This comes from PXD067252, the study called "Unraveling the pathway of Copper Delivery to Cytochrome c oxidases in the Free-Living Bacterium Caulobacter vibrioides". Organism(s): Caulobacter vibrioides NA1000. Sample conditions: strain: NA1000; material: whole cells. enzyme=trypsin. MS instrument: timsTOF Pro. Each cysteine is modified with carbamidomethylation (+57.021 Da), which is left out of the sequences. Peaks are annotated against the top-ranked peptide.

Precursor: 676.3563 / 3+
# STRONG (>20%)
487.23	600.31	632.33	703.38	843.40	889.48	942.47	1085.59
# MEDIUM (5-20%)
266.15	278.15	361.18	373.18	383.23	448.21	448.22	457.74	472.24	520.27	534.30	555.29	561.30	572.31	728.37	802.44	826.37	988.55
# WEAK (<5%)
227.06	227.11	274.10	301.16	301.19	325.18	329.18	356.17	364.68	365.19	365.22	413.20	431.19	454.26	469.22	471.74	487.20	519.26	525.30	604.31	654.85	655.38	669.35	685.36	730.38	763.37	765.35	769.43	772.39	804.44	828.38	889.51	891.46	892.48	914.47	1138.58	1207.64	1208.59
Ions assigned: 361.18 y3 +GER, 448.22 y4 +S, 561.30 y5 +I, 632.33 y6 +A, 703.38 y7 +A, 802.44 y8 +V, 889.48 y9 +S, 988.55 y10 +V, 1085.59 y11 +P, 892.48 y17++, 373.18 b3 +RSE, 487.23 b4 +N, 600.31 b5 +L, 728.37 b6 +Q, 843.40 b7 +D, 942.47 b8 +V, 471.74 b8++, 520.27 b9++ +P, 1138.58 b10 +V, 431.19 y4-NH3, 685.36 y7-H2O, 534.30 y11-H2O++, 227.11 b2-NH3, 469.22 b4-H2O, 356.17 b6-NH3++, 826.37 b7-NH3, 413.20 b7-H2O++, 1208.59 b11-NH3, 604.31 b11-H2O++, 572.31 a5, 914.47 a8, 274.10 internal SGE, 329.18 internal SVAA, 383.23 internal VPVS, 454.26 internal PVSVA
Plausible peptides:
* RSENLQDVPVSVAAISGER - very high
Molecular formula: C84H143N27O31; Calculated monoisotopic mass: 2026.0443 Da; Precursor error: +1.4 ppm; Explained intensity: 82%; Backbone bonds with an ion: 15 of 18; Neutral mass: 2026.047 Da; Order taken from the database: R1-S2, G17-R19